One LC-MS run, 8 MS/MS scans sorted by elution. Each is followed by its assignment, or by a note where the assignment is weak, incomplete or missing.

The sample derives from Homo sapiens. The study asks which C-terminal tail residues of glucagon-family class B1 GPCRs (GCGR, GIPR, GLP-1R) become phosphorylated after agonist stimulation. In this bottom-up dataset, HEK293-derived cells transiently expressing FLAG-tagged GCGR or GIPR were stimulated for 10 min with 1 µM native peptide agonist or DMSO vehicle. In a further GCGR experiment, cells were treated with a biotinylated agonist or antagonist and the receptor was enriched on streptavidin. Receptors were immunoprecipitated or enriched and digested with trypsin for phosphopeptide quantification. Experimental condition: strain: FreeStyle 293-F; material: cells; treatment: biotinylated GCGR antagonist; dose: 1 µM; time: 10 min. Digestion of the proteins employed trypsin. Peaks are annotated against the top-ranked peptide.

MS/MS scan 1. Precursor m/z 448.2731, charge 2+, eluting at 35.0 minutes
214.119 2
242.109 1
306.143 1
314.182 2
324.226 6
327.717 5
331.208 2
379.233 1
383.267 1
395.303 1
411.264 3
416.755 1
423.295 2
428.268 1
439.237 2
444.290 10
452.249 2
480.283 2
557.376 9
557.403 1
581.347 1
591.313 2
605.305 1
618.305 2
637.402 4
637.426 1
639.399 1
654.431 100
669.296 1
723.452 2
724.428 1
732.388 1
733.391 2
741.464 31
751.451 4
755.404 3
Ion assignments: 557.376: y5, 654.431: y6, 327.717: y6++, 741.464: y7, 242.109: b2, 637.402: y6-NH3, 723.452: y7-H2O, 724.428: y7-NH3, 214.119: a2, 383.267: VGLL internal
Peptide: (+57.02)-PSPVGLLR (very low)

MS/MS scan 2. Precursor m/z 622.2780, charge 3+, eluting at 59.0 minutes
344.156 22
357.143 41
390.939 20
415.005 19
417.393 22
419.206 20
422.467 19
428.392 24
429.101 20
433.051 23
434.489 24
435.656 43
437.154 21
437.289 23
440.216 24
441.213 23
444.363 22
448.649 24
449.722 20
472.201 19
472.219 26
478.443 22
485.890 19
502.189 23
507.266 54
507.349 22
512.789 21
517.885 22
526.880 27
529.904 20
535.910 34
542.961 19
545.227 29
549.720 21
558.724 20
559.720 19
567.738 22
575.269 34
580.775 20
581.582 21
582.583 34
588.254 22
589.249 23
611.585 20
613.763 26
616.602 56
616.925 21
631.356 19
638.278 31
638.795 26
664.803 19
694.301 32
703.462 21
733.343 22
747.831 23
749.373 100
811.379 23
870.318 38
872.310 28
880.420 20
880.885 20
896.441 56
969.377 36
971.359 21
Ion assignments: 507.266: y4, 749.373: y6, 896.441: y7, 638.278: y10++, 811.379: y13++, 870.318: b7, 969.377: b8, 419.206: y3-NH3, 440.216: y7-NH3++, 344.156: a3, 616.602: p-NH3+++
Peptide: NEQAFEEVFQNANFR + a sodium ion in place of a proton (+21.982 Da) (site open) (very low)

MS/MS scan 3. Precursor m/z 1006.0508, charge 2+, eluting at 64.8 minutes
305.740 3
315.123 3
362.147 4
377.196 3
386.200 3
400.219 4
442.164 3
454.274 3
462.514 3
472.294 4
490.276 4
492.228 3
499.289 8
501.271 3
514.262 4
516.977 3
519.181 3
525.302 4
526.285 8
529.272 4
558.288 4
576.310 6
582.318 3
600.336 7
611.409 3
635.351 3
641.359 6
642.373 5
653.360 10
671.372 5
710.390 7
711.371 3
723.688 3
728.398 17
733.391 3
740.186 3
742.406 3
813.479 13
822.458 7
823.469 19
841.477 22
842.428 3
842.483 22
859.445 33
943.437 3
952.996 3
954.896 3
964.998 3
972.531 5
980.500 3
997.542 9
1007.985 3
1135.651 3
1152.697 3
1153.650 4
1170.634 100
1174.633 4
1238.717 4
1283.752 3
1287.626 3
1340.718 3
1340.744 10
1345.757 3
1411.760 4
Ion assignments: 576.310: y6, 859.445: y8, 972.531: y9, 1170.634: y11, 1340.744: y13, 1411.760: y14, 499.289: b5, 600.336: b6, 671.372: b7, 728.398: b8, 841.477: b9, 842.428: y8-NH3, 582.318: b6-H2O, 653.360: b7-H2O, 710.390: b8-H2O, 711.371: b8-NH3, 823.469: b9-H2O, 1135.651: b12-NH3, 813.479: a9, 997.542: p-NH3++, 400.219: VAQT internal, 842.483: b9 iso1
Peptide: SIVAQTAGIPTLPWSGSGLR (high)
Elemental formula: C90H147N25O27
Monoisotopic mass: 2010.0898 Da
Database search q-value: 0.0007
Taxon: Homo sapiens
Peptide ends: one end was not made by the enzyme
Stretches of unproven order: S1-Q5, P10-T11, P13-W14, S15-R20

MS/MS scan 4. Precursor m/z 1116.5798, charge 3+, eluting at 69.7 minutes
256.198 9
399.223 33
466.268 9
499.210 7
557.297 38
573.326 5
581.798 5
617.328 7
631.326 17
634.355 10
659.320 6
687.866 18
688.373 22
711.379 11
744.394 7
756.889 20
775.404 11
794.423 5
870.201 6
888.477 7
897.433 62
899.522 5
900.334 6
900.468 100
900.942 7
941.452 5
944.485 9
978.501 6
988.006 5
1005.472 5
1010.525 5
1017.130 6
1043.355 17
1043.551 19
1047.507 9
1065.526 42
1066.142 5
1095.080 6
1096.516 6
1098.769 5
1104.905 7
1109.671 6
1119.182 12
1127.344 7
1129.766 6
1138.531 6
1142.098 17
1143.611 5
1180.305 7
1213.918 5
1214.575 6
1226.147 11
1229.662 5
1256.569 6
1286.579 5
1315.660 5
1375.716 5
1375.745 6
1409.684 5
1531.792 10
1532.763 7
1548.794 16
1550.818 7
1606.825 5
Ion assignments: 557.297: y5, 775.404: y7, 888.477: y8, 900.468: y17++, 1142.098: y22++, 1226.147: y24++, 1532.763: y30++, 399.223: b3, 711.379: b6, 897.433: b8, 1065.526: b10, 1548.794: b15, 978.501: y19-H2O++, 1047.507: b10-H2O, 1531.792: b15-NH3, 256.198: a2
Peptide: (+57.02)-ILDPNTGEPAPVLSSPPPADVSTFLAFPSPEK (very low)

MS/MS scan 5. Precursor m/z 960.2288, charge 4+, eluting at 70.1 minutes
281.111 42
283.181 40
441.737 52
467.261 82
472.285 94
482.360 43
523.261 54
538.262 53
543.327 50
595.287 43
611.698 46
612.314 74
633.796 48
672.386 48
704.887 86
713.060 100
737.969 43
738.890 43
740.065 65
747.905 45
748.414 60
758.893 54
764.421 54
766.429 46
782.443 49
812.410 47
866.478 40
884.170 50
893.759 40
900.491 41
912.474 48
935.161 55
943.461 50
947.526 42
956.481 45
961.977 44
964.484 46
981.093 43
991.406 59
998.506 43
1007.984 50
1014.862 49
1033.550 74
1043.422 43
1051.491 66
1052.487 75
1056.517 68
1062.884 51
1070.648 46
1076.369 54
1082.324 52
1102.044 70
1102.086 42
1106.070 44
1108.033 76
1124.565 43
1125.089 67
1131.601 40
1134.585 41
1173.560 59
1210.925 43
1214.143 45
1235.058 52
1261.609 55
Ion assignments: 472.285: y4, 543.327: y5, 1007.984: y17++, 1051.491: y18++, 1108.033: y19++, 764.421: b7, 747.905: b15++, 812.410: b16++, 912.474: b18++, 441.737: y8-NH3++, 738.890: b15-H2O++
Peptide: LLISHEAPLTGGFASEISSTVQEEC(+57.02)FLNLEAPISR with a sodium ion in place of a proton (+21.982 Da); the site is not settled (low)

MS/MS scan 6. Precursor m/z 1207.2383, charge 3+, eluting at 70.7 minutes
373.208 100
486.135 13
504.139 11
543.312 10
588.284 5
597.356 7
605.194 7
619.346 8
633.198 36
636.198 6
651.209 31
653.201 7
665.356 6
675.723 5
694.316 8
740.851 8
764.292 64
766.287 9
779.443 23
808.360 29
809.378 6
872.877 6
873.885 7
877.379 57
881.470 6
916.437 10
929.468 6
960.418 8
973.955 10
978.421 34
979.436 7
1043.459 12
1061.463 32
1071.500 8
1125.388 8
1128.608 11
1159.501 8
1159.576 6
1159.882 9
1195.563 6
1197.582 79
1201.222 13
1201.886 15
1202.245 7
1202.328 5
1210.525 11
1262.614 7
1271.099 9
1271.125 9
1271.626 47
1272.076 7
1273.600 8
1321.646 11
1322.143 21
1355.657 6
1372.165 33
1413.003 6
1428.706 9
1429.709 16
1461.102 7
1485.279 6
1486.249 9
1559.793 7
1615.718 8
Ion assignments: 373.208: y3, 543.312: y5, 916.437: y8, 694.316: y12++, 1615.718: y14, 808.360: y14++, 872.877: y15++, 1197.582: y21++, 1271.125: y22++, 1321.646: y23++, 1372.165: y24++, 1428.706: y25++, 504.139: b5, 651.209: b6, 764.292: b7, 877.379: b8, 978.421: b9, 1262.614: y22-NH3++, 486.135: b5-H2O, 633.198: b6-H2O, 960.418: b9-H2O, 1061.463: b10-H2O, 929.468: b17-H2O++, 1201.222: p-H2O+++, 1322.143: y23++ iso1
Peptide: C(+39.99)SEGSFLLTTFPRPVTVEPMDQLDDEEGLPEK (very low)

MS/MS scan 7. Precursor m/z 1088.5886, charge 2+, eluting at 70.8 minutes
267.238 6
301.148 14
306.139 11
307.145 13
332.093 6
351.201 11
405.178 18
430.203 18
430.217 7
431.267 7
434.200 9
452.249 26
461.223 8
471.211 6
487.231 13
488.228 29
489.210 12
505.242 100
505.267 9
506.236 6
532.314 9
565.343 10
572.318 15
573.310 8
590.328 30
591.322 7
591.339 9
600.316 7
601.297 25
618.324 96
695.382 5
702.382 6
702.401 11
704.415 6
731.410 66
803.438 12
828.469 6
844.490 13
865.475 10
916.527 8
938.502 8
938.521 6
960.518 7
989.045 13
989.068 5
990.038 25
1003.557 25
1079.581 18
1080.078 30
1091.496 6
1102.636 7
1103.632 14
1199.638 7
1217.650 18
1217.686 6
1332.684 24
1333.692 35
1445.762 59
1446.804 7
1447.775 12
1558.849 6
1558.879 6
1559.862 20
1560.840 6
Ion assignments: 351.201: y3, 452.249: y4, 565.343: y5, 702.401: y6, 803.438: y7, 916.527: y8, 1003.557: y9, 1102.636: y10, 1217.650: y11, 1332.684: y12, 1445.762: y13, 1558.849: y14, 938.521: y17++, 989.045: y18++, 301.148: b3, 505.242: b5, 618.324: b6, 731.410: b7, 844.490: b8, 1199.638: y11-H2O, 430.203: b4-H2O, 487.231: b5-H2O, 600.316: b6-H2O, 590.328: a6, 1079.581: p-H2O++, 1080.078: p-NH3++, 431.267: FGLI internal, 1333.692: y12 iso1
Peptide: (+57.02)-AATFGLILDDVSLTHLTFGK (moderate)

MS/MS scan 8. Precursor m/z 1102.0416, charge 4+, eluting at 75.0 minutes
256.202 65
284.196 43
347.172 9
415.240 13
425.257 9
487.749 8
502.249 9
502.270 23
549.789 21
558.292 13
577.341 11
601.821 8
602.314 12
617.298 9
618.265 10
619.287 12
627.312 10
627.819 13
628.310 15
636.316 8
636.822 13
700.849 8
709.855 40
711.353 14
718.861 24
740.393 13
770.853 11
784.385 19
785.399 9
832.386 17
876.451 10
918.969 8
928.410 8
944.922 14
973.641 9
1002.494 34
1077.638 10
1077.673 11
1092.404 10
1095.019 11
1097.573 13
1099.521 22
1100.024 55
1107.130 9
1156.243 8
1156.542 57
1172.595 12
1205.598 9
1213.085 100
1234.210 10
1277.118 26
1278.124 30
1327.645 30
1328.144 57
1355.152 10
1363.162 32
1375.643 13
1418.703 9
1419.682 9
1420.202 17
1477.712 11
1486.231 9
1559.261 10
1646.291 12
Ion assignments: 425.257: y3, 944.922: y15++, 1099.521: y18++, 1156.542: y19++, 1213.085: y20++, 1277.118: y21++, 1327.645: y22++, 1363.162: y23++, 1419.682: y24++, 284.196: b2, 415.240: b3, 502.270: b4, 617.298: b5, 1002.494: b9, 1097.573: b10-H2O, 1418.703: b13-H2O, 256.202: a2, 1100.024: y18++ iso1, 1328.144: y22++ iso1
Peptide: (+57.02)-LLMSDGLNTLSSFMLATQLNPLVEEEQLSSNC(+57.02)VC(+57.02)QIHR (very low)